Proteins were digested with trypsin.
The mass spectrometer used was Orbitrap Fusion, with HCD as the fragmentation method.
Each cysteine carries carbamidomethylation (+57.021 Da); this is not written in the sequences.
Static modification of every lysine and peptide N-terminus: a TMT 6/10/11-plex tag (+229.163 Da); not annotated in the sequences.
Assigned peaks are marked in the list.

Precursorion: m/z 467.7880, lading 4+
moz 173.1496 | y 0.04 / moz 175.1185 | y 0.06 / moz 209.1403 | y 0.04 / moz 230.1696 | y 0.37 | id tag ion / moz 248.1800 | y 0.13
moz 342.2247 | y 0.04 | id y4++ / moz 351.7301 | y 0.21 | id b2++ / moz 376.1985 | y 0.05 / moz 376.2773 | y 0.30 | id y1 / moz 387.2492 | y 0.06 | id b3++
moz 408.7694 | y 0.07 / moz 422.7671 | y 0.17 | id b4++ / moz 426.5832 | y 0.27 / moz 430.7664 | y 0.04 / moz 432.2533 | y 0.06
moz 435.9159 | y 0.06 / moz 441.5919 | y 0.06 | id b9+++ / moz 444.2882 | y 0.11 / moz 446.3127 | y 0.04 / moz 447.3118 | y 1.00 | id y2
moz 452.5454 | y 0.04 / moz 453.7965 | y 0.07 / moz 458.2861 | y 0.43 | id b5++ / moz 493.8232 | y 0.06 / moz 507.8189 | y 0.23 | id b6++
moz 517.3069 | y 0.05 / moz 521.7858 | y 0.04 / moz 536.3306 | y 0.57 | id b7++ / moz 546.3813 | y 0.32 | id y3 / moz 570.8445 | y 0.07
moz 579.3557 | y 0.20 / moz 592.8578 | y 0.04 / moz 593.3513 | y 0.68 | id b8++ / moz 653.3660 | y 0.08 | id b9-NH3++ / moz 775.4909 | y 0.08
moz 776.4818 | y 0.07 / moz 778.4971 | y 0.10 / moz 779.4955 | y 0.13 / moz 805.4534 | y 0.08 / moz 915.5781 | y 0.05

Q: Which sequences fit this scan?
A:
#1 KDAAAVGNHVAK, 0.99

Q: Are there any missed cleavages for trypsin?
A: 1, after K1.